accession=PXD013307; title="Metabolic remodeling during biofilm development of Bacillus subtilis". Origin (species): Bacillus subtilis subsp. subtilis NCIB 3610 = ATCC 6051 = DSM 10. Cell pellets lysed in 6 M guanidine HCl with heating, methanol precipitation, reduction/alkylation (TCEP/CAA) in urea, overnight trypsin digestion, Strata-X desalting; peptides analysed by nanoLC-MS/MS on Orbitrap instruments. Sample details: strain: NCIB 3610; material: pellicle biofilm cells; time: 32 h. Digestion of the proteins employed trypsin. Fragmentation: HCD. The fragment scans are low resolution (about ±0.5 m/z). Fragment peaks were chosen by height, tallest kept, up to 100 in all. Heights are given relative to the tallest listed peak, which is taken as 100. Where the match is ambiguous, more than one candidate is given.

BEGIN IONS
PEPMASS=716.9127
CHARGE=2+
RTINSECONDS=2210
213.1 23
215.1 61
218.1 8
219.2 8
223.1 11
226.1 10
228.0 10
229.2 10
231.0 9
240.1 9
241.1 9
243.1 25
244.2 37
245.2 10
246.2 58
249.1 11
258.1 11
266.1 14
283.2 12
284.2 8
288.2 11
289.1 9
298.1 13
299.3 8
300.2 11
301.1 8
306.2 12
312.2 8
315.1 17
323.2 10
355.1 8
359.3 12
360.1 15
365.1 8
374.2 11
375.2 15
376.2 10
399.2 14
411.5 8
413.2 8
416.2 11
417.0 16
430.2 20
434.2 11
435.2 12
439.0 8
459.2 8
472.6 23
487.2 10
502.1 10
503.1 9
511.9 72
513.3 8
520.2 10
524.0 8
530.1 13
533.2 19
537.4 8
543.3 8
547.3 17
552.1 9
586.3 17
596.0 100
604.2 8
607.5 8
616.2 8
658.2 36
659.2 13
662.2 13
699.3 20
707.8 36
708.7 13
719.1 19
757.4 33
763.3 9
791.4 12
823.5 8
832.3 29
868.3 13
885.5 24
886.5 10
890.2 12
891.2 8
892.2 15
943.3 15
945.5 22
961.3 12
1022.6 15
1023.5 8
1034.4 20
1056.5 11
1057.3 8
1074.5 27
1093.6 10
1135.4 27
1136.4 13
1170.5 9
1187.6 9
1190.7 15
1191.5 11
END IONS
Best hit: ELPAHQVGELIVK (near certain)
Error: +1.6 ppm | Bonds covered: 10 of 12 | From protein: Long-chain-fatty-acid--CoA ligase (lcfB, O07610) | Location: 356-368 | Measured neutral mass: 1431.811 Da | Stretches of unproven order: E1-L2, V12-K13
Identified fragments: {"a2": 215.1, "b2": 243.1, "y2": 246.2, "a3": 312.2, "y3": 359.3, "y9^2": 511.9, "a5": 520.2, "b5-H2O": 530.1, "y11^2": 596.0, "y6": 658.2, "precursor-H2O^2": 707.8, "y7": 757.4, "b8": 832.3, "y8": 885.5, "y8 isotope": 886.5, "b9": 961.3, "y9": 1022.6, "y9 isotope": 1023.5, "b10-H2O": 1056.5, "b10": 1074.5, "y10": 1093.6, "b11-NH3": 1170.5, "b11": 1187.6, "y11": 1190.7, "y11 isotope": 1191.5}